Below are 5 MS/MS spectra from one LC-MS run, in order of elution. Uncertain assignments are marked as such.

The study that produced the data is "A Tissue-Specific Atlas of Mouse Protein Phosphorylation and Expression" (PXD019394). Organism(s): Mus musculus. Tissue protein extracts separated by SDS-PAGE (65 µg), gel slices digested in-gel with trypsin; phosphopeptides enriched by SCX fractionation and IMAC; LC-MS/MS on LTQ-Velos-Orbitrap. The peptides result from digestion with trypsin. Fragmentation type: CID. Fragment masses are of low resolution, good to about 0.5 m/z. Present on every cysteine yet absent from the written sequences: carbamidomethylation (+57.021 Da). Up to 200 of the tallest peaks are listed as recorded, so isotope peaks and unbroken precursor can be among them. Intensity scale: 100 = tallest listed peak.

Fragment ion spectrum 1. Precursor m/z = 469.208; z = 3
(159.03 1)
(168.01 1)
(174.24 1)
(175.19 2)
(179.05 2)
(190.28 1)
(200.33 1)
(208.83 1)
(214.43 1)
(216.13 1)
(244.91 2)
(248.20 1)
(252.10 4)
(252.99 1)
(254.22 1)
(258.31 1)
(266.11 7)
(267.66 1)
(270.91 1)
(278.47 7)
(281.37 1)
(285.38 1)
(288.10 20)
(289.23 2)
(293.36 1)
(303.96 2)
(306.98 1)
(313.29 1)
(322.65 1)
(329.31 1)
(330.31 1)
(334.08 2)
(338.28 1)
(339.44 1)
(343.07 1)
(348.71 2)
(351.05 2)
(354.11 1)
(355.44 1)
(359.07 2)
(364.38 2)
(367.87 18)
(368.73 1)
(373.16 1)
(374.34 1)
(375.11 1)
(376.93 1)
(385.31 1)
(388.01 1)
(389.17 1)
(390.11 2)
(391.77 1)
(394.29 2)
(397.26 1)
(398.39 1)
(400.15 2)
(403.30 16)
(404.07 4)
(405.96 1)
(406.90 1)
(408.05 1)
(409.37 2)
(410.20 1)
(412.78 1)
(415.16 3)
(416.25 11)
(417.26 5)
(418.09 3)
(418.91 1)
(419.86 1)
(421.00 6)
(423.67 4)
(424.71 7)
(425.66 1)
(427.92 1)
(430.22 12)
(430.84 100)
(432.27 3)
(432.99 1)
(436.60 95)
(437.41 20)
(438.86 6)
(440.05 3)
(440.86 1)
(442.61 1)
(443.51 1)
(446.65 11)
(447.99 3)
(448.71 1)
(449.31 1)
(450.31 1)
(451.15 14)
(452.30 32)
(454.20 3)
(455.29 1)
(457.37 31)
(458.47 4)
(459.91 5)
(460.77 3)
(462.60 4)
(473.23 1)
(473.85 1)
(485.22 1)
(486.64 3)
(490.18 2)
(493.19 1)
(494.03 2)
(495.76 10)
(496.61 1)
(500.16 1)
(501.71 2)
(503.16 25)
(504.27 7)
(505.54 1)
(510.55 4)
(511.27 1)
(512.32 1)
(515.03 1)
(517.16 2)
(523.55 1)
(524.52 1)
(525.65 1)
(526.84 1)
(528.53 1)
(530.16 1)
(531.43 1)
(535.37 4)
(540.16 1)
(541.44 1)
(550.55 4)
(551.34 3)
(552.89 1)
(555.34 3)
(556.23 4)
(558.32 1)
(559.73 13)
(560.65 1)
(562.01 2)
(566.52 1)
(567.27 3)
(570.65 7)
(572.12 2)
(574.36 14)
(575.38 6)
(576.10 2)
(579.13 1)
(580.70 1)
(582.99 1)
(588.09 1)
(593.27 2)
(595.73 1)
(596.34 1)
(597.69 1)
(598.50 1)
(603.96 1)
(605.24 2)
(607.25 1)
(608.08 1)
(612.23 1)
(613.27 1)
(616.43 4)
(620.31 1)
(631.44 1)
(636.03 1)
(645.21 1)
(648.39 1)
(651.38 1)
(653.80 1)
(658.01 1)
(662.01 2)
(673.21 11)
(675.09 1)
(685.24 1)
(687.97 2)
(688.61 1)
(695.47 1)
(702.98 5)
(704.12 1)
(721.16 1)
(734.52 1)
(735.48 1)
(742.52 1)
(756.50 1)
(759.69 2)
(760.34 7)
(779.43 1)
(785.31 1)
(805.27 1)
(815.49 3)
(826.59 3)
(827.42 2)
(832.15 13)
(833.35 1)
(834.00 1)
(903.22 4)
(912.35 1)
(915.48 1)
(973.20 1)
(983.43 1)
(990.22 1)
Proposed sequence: RTYS(+79.97)DEASQLR (strong); RT(+79.97)YSDEASQLR (very weak)
These differ only in where the modification sits.
Modifications: phosphorylation on S4
Molecular formula: C54H89N18O24P
Theoretical neutral mass: 1404.6035 Da
Explained intensity: 41%
Order taken from the database: R1-Y3, S4-E6, L10-R11
Assignments (best match): y2 (288.10), b6-H3PO4(2+) (367.87), b7-H3PO4(2+) (403.30), y3 (416.25), b3 (421.00), precursor-H3PO4(3+) (436.60), b8-H3PO4(2+) (446.65), b7(2+) (452.30), b8(2+) (495.76), y4 (503.16), y4 iso1 (504.27), b9-H3PO4(2+) (510.55), b9(2+) (559.73), b10-H3PO4(2+) (567.27), y5 (574.36), y5 iso1 (575.38), b5-H3PO4 (605.24), b6 (832.15), b7 (903.22)

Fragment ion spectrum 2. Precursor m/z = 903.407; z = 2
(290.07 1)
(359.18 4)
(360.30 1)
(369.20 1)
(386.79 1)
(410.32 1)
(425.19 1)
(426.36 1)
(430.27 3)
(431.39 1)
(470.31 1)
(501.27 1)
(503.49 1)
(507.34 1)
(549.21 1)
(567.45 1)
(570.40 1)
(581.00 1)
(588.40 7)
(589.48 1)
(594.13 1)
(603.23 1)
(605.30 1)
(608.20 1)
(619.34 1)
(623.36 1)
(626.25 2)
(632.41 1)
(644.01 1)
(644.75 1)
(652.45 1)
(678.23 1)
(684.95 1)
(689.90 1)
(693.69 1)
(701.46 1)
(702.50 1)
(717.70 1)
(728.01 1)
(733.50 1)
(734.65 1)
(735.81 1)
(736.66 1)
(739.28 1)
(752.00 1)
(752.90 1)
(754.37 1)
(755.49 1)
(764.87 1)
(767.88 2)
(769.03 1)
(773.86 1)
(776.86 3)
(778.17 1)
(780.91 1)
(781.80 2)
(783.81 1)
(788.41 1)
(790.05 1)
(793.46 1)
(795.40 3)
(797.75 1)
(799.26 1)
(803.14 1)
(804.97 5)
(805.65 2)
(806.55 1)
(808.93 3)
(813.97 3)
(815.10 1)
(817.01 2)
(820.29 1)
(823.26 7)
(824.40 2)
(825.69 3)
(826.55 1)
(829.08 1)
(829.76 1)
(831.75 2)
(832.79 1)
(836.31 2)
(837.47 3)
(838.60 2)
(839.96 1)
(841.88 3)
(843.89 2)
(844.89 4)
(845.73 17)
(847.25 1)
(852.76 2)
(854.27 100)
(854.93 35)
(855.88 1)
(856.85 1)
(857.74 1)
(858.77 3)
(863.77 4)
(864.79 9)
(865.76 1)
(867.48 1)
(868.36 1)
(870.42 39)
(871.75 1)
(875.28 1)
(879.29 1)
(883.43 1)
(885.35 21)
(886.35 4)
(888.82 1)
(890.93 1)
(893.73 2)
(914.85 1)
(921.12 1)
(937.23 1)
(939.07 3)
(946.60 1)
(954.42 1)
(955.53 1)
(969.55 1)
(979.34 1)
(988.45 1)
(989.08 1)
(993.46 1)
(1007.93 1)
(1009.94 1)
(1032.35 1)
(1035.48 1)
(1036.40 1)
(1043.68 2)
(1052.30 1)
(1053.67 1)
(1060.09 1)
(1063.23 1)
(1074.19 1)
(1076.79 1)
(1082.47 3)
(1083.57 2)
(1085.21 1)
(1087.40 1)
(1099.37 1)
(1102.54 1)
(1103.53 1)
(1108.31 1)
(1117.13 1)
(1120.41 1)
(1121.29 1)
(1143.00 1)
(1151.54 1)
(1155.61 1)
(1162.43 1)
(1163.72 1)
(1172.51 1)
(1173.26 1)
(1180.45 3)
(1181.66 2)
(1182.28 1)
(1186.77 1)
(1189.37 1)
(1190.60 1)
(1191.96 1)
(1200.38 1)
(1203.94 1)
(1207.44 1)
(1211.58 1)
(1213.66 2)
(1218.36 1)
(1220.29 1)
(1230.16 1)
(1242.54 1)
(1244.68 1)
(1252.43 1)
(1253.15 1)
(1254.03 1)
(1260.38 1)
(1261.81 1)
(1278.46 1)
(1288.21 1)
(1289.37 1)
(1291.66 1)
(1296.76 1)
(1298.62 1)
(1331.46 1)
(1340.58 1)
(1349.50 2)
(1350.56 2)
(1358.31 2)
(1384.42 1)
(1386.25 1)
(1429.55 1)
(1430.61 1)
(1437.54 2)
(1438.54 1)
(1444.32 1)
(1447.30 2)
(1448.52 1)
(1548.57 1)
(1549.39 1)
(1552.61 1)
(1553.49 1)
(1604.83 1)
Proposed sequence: (-17.03)-QKEGAEGAS(+79.97)PSLSAAPSR (strong)
Modifications: cyclisation to pyroglutamate on the N-terminus and phosphorylation on S9
Molecular formula: C71H117N22O31P
Theoretical neutral mass: 1804.7993 Da
Explained intensity: 36%
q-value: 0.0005
Order taken from the database: Q1-E3, G4-E6, G7-S9, P10-L12, S13-A14, P16-R18
Assignments: y3 (359.18), y3 iso1 (360.30), y4 (430.27), y4 iso1 (431.39), y6 (588.40), y6 iso1 (589.48), b9-H3PO4 (823.26), b9-H3PO4 iso1 (824.40), precursor-H3PO4(2+) (854.27), y9 (885.35), y9 iso1 (886.35), y12-H3PO4 (1082.47), y12-H3PO4 iso1 (1083.57), y12 (1180.45), y15 (1437.54), y15 iso1 (1438.54)

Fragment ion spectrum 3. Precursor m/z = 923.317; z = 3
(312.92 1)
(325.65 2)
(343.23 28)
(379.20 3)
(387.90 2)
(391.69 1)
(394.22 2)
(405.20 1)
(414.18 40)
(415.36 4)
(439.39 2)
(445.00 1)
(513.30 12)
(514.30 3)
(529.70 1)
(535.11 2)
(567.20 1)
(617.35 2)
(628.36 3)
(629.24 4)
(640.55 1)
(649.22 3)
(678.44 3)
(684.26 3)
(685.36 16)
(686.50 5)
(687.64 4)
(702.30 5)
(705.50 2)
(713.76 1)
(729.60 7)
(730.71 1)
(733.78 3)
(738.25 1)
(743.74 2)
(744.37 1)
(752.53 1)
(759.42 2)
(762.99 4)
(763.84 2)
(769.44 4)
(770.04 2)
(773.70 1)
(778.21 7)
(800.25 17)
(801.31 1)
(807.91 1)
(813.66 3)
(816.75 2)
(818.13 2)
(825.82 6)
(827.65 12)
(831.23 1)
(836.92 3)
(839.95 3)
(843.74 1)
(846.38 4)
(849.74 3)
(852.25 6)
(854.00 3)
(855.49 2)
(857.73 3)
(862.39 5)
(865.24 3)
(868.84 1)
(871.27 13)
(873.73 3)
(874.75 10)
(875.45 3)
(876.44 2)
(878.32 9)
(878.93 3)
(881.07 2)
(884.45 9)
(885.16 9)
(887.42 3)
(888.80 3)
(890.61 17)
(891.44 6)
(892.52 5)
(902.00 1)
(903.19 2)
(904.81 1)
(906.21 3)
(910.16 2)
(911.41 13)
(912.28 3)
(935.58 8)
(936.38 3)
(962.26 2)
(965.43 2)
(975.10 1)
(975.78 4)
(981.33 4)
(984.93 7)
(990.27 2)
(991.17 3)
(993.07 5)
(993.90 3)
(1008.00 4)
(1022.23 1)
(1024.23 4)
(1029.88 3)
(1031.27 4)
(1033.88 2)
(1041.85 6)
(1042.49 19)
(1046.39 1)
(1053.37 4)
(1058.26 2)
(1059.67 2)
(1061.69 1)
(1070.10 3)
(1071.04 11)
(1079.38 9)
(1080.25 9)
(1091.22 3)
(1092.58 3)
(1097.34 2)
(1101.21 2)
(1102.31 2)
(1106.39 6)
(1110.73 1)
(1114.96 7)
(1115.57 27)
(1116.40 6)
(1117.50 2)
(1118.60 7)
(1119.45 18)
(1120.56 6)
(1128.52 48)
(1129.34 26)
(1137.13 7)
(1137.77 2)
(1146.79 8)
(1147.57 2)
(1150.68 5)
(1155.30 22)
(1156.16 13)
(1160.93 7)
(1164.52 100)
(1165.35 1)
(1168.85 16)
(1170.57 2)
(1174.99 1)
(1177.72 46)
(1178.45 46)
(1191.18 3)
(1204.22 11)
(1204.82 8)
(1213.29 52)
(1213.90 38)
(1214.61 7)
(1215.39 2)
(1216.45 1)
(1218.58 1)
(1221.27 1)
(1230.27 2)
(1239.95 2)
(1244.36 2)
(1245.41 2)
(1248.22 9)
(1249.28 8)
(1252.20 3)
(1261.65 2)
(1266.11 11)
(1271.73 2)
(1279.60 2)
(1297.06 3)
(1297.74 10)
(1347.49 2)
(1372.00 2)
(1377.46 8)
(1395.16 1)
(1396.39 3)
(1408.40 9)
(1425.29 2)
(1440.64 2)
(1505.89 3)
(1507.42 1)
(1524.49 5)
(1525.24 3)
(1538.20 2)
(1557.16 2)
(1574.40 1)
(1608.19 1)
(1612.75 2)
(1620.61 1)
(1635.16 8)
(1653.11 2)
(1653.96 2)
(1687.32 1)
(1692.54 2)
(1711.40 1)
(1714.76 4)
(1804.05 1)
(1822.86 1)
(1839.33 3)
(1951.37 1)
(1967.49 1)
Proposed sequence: EHYS(+79.97)DS(+79.97)EEEEEEGEEDGDVAPAR (moderate); EHY(+79.97)S(+79.97)DSEEEEEEGEEDGDVAPAR (very weak); EHY(+79.97)SDS(+79.97)EEEEEEGEEDGDVAPAR (very weak)
These differ only in where the modification sits.
Assignments (best match): y3 (343.23), y4 (414.18), y4 iso1 (415.36), y5 (513.30), y5 iso1 (514.30), y6 (628.36), b10-H3PO4(2+) (649.22), y7 (685.36), y7 iso1 (686.50), b12-H3PO4(2+) (778.21), y8 (800.25), y8 iso1 (801.31), b12(2+) (827.65), b14-H3PO4(2+) (871.27), precursor-H3PO4(3+) (890.61), y9-H2O or b14-H2O(2+) (911.41), b15(2+) (984.93), b16(2+) (1042.49), b17(2+) (1071.04), b18-H3PO4(2+) (1079.38), y11 (1115.57), y11 iso1 (1116.40), b18-H2O(2+) or b8-H2O (1119.45), b18(2+) (1128.52), b8 (1137.13), b20-H3PO4(2+) (1164.52), b19-H2O(2+) (1168.85), b19(2+) (1177.72), b20-H2O(2+) (1204.22), b20(2+) or b21-H3PO4(2+) (1213.29), b9-H2O or b22-H3PO4(2+) (1248.22), b9 (1266.11), b22(2+) (1297.74), b11 (1524.49)

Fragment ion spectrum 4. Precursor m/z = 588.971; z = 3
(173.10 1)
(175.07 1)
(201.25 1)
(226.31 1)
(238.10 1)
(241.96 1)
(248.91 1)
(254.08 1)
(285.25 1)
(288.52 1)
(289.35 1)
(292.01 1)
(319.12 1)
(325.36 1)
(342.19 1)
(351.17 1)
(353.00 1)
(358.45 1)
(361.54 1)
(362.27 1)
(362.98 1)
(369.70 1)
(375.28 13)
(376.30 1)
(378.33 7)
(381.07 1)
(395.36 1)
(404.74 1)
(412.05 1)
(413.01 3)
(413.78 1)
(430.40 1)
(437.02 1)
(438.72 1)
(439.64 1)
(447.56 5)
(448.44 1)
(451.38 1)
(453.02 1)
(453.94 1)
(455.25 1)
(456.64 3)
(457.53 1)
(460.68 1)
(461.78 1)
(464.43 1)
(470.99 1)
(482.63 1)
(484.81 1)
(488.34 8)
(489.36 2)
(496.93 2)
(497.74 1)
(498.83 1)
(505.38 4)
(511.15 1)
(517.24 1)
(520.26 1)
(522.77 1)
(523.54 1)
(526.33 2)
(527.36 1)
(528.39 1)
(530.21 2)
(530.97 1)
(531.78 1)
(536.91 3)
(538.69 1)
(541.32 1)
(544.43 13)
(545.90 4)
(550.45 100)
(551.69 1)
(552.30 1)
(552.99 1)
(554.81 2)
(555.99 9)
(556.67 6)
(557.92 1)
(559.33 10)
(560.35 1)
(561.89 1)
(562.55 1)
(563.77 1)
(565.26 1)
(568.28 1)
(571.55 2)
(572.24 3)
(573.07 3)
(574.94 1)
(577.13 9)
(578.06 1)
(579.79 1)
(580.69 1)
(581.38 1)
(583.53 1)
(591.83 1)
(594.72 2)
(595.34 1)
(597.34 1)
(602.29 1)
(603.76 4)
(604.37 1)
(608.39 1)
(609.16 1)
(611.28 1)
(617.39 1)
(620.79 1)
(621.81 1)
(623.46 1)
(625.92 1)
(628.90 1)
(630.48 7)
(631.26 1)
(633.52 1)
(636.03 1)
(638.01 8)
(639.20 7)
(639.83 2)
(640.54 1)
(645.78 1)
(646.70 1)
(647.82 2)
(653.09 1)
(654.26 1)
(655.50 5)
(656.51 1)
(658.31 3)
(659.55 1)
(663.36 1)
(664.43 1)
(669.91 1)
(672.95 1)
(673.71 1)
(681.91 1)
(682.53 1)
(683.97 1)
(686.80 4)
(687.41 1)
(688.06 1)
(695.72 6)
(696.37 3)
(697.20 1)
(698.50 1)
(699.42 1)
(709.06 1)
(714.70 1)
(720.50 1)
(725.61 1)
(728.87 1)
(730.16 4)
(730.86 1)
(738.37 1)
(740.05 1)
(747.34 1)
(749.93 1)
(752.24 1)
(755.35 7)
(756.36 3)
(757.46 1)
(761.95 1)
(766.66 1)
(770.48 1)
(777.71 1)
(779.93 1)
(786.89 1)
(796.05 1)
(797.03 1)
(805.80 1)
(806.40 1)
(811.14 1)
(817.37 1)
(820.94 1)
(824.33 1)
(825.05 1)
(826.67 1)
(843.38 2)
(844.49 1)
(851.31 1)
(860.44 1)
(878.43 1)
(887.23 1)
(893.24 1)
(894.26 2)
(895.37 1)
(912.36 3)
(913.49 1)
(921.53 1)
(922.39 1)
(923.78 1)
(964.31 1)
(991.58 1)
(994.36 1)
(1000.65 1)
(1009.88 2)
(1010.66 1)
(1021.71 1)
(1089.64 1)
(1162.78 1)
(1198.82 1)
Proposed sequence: RQGLAETSS(+79.97)PVAISLR (very strong)
Modifications: phosphorylation on S9
Molecular formula: C71H126N23O27P
Theoretical neutral mass: 1763.8931 Da
Explained intensity: 24%
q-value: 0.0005
Order taken from the database: R1-A5, T7-S8, S14-R16
Assignments: y3 (375.28), y3 iso1 (376.30), y7(2+) (378.33), y8-H3PO4(2+) (413.01), y4 (488.34), y4 iso1 (489.36), b5 (526.33), b5 iso1 (527.36), y10(2+) (555.99), y5 (559.33), y5 iso1 (560.35), b11(2+) (603.76), b12-H2O(2+) (630.48), b6 (655.50), b6 iso1 (656.51), y6 (658.31), y7 (755.35), b8 (843.38), b8 iso1 (844.49)

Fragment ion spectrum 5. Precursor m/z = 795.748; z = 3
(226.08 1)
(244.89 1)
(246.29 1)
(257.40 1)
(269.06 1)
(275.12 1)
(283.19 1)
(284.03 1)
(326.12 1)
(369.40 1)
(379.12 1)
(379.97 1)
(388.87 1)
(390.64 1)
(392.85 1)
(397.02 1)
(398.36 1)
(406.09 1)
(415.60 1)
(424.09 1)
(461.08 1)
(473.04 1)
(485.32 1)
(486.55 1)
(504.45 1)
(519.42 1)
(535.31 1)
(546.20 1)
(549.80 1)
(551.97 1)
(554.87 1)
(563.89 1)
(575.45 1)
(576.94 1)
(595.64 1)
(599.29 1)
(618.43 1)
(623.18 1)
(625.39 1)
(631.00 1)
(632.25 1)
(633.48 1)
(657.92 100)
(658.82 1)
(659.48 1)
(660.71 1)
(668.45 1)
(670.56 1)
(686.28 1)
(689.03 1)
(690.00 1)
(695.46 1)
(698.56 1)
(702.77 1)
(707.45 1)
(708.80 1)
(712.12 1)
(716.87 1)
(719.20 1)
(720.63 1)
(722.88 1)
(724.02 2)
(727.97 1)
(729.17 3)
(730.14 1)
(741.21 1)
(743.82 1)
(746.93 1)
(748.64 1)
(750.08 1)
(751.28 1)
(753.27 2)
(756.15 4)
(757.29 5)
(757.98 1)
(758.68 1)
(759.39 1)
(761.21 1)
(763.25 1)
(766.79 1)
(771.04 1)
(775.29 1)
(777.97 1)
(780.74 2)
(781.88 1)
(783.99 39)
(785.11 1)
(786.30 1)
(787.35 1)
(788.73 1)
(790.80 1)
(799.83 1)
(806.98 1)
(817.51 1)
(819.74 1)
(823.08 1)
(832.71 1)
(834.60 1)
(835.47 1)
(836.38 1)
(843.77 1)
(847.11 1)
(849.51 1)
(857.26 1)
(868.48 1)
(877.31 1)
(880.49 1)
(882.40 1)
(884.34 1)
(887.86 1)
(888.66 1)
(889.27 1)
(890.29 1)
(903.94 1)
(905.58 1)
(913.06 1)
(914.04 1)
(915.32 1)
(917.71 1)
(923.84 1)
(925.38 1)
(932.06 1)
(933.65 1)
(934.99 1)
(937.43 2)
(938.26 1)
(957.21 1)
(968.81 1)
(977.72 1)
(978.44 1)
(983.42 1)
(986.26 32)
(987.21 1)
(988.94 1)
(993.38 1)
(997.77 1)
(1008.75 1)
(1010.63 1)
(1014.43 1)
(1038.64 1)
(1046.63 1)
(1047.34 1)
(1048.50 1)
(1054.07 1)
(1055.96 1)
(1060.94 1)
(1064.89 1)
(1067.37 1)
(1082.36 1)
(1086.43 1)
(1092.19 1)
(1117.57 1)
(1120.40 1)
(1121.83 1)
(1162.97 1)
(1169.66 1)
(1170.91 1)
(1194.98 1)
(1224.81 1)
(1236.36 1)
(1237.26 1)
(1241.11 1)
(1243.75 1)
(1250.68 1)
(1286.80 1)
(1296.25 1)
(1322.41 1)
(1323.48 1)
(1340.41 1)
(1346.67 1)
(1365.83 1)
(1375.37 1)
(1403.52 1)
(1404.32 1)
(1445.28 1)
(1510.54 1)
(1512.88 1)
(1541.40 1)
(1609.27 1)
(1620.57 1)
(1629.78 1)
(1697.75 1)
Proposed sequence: EATLPPVS(+79.97)PPKAALSVDEVEKK (strong)
Modifications: phosphorylation on S8
Molecular formula: C103H174N25O37P
Theoretical neutral mass: 2384.2240 Da
Explained intensity: 55%
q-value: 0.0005
Order taken from the database: E1-A2, T3-L4, P5-S8, P9-K22
Assignments: y18(3+) (657.92), y20(3+) (729.17), y14(2+) (756.15), y18(2+) (986.26)